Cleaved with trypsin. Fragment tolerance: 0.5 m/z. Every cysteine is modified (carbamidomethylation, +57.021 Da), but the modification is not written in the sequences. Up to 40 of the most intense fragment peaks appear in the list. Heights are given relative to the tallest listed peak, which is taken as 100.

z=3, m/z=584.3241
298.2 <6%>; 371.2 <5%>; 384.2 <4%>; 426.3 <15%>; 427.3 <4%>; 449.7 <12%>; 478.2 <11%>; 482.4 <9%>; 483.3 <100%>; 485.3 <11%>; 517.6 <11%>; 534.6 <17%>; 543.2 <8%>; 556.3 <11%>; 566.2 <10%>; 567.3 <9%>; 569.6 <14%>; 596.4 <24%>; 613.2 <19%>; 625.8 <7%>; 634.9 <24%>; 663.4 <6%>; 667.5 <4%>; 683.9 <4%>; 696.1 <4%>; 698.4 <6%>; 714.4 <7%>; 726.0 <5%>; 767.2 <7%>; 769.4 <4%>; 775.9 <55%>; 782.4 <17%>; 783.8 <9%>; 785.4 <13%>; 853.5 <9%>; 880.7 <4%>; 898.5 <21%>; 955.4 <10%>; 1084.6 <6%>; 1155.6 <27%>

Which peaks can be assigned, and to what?
426.3: y3 +QLR[Label:13C(6)15N(4)]; 483.3: y4 +G; 596.4: y5 +L; 667.5: y6 +A; 782.4: y7 +D; 853.5: y8 +A; 683.9: y13^2+; 775.9: y15^2+ +PS; 613.2: b6; 714.4: b7 +T; 785.4: b8 +A; 898.5: b9 +I; 449.7: b9^2+; 485.3: b10^2+ +A; 1084.6: b11 +D; 543.2: b11^2+; 1155.6: b12 +A; 634.9: b13^2+ +L; 663.4: b14^2+ +G; 783.8: b16^2+ +QL; 384.2: b8-H2O^2+; 625.8: b13-H2O^2+

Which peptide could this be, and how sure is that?
LSPSEVTAIADALGQLR[Label:13C(6)15N(4)]
Certainty: confident, 99%

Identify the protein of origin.
UPF0435 protein SAV1880 (SAV1880, Q99T01), residues 50 to 66.

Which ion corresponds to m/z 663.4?
m/z 663.4 is identified as b14^2+, representing the first 14 residues (LSPSEVTAIADALG), charge 2+.

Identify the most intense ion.
m/z 483.3 is due to y4, that is, the last 4 residues (GQLR), charge 1+.